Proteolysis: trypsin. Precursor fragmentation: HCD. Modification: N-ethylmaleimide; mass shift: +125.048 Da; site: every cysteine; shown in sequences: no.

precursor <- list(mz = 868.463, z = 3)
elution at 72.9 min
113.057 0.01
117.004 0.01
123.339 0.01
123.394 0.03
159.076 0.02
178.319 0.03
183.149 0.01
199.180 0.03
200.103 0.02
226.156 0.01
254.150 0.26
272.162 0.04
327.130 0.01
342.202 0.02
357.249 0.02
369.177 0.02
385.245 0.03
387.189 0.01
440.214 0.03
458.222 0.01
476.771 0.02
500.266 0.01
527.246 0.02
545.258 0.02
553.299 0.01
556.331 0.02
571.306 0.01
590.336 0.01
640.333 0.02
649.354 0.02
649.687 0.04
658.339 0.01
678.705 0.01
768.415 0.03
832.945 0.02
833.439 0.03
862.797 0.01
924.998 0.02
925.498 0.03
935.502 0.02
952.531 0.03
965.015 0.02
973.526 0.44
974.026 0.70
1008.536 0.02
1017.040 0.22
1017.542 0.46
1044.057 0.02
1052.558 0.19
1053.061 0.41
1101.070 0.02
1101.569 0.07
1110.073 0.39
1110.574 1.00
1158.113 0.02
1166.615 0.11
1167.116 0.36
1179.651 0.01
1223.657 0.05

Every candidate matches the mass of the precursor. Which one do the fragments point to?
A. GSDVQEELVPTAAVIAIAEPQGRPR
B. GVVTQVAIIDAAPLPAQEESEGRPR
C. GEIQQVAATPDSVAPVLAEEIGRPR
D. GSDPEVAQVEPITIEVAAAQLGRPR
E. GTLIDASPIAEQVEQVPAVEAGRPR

Choice E, GTLIDASPIAEQVEQVPAVEAGRPR.

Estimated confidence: very high, 99%
Interpreted peaks: 556.33 y5; 952.53 y9; 476.77 y9^2; 1179.65 y11; 590.34 y11^2; 768.42 y14^2; 832.95 y15^2; 925.00 y17^2; 973.53 y18^2; 1017.04 y19^2; 1052.56 y20^2; 1110.07 y21^2; 159.08 b2; 272.16 b3; 385.25 b4; 500.27 b5; 571.31 b6; 658.34 b7; 1166.62 b23^2; 935.50 y9-NH3; 965.02 y18-NH3^2; 1008.54 y19-NH3^2; 1044.06 y20-NH3^2; 1101.07 y21-H2O^2; 1101.57 y21-NH3^2; 254.15 b3-H2O; 553.30 b6-H2O; 640.33 b7-H2O; 1158.11 b23-NH3^2; 357.25 a4; 862.80 precursor-NH3^3; 342.20 int(LID); 387.19 int(IDAS); 833.44 y15^2 13C; 925.50 y17^2 13C; 974.03 y18^2 13C; 1017.54 y19^2 13C; 1053.06 y20^2 13C; 1110.57 y21^2 13C